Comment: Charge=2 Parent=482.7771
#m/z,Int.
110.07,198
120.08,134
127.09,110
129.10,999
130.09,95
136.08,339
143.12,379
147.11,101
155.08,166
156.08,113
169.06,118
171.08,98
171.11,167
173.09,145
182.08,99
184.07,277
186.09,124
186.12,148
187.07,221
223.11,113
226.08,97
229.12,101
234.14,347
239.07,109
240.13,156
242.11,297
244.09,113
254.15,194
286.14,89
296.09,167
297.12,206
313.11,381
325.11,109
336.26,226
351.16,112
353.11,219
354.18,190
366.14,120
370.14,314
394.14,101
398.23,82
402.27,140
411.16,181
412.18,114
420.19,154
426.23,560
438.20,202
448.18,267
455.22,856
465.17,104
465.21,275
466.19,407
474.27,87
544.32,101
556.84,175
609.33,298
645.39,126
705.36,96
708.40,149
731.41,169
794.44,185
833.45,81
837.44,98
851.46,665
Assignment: IGGKFVESK (near certain, 99%)
PTMs: none | Precursor mass error: +0.7 ppm | Share of listed intensity explained: 31% | Backbone bonds with an ion: 5 of 8 | Order taken from the database: G3-K4, F5-E7
Explained peaks: y1 at 147.11; y2 at 234.14; y5 at 609.33; y7 at 794.44; y8 at 851.46; y8 2+ at 426.23; b2 at 171.11; b7 at 731.41; y1-H2O at 129.10; y1-NH3 at 130.09; y8-H2O at 833.45; a2 at 143.12; immonium F at 120.08

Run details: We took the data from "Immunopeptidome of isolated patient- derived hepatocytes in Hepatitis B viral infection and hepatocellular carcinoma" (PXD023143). Sample from Homo sapiens. Sample details: extract: HLA-I bound peptides (immunoprecipitation). Protease digestion: not performed. Instrument: Orbitrap Fusion Lumos, HCD.